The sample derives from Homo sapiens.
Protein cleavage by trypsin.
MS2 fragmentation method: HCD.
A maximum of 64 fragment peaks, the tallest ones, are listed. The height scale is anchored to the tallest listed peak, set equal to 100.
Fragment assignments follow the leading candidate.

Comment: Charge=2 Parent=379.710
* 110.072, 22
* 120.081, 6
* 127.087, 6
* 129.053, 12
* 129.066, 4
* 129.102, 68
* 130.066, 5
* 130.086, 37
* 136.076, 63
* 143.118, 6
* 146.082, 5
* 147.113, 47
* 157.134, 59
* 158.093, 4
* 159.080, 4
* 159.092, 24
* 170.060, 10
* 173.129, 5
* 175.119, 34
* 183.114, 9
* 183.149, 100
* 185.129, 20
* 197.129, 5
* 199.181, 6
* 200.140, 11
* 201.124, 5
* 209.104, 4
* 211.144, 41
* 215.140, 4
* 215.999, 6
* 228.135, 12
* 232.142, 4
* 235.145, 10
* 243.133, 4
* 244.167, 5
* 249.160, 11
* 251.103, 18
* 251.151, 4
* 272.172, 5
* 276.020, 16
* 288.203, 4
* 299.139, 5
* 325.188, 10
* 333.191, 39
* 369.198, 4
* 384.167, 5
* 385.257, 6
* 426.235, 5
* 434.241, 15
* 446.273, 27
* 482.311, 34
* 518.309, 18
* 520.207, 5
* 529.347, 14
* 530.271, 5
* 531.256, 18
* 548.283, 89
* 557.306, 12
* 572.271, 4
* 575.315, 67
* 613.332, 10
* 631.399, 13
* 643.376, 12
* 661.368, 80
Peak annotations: 147.113 (y1), 333.191 (y2), 434.241 (y3), 548.283 (y4), 661.368 (y5), 211.144 (b2), 325.188 (b3), 426.235 (b4), 129.102 (y1-H2O), 130.086 (y1-NH3), 530.271 (y4-H2O), 531.256 (y4-NH3), 183.149 (a2), 200.140 (internal LN-CO), 228.135 (internal LN), 159.092 (Imm-W)
Putative IDs:
1. PLNTWK - high, 90%
Calculated monoisotopic mass: 757.4123 Da
Residues whose order the peaks leave open: none